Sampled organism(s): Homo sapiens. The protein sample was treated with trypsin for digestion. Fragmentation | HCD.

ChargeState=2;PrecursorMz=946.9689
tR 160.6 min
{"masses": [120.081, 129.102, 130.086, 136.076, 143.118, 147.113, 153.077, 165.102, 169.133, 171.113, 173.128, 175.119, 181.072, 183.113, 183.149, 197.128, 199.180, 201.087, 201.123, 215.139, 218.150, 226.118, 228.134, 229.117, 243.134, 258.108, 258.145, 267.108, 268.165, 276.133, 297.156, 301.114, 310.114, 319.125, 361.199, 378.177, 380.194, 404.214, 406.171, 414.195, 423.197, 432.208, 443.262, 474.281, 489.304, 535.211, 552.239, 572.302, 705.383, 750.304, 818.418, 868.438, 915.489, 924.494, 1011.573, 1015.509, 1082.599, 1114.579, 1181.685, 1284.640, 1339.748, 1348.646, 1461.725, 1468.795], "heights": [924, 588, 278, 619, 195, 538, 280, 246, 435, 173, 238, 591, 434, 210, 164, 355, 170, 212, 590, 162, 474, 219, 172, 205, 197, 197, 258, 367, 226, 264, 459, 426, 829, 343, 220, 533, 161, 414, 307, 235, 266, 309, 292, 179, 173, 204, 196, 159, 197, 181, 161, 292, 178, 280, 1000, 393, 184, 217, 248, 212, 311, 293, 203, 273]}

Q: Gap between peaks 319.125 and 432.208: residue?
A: gap=113.083; residue=leucine or isoleucine (L/I); residue mass=113.084

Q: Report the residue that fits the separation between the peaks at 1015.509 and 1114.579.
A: gap=99.070; residue=valine (V); residue mass=99.068

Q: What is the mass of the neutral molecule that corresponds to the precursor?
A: Mass (neutral) 1891.923 Da, computed as (m/z − 1.00728) × 2.

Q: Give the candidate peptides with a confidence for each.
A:
#1 SSSGILSM[+15.9949]VFYTDSAIAK, firm, 99%

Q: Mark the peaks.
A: [(147.11, "y1 +K"), (218.15, "y2 +A"), (489.30, "y5 +SAI"), (705.38, "y7 +TD"), (868.44, "y8 +Y"), (1015.51, "y9 +F"), (1114.58, "y10 +V"), (1348.65, "y12 +SM[+15.9949]"), (1461.73, "y13 +L"), (319.13, "b4"), (432.21, "b5 +I"), (129.10, "y1-H2O"), (130.09, "y1-NH3"), (201.12, "y2-NH3"), (1284.64, "y12-CH4SO"), (301.11, "b4-H2O"), (414.20, "b5-H2O"), (404.21, "a5"), (258.15, "int(SGI)"), (120.08, "Imm-F"), (136.08, "Imm-Y")]

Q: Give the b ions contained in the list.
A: b4 and b5.